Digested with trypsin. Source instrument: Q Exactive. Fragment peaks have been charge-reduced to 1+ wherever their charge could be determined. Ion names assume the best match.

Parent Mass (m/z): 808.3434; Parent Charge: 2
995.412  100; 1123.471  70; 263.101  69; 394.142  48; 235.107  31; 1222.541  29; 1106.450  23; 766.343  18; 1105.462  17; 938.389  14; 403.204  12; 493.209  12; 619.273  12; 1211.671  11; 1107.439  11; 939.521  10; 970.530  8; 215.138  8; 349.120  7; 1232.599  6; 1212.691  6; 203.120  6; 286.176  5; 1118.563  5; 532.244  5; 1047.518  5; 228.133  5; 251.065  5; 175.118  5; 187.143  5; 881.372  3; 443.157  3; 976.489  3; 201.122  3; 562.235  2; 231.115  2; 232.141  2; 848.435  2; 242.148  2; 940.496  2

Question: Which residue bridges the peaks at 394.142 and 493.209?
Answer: Observed difference: 99.067. Matching residue: valine (V). Residue mass: 99.068.

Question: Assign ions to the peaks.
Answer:
| m/z | ion |
|---|---|
| 175.12 | y1 |
| 232.14 | y2 |
| 403.20 | y4 |
| 532.24 | y5 |
| 619.27 | y6 |
| 766.34 | y7 |
| 881.37 | y8 |
| 938.39 | y9 |
| 995.41 | y10 |
| 1123.47 | y11 |
| 562.24 | y11 2+ |
| 1222.54 | y12 |
| 263.10 | b2 |
| 394.14 | b3 |
| 493.21 | b4 |
| 1105.46 | y11-H2O |
| 1106.45 | y11-NH3 |
| 235.11 | a2 |
| 203.12 | internal MV-CO |
| 228.13 | internal VQ |
| 231.12 | internal MV |

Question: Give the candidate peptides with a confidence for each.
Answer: DFMVQGGDFSEGNGR
Estimated confidence: 0.99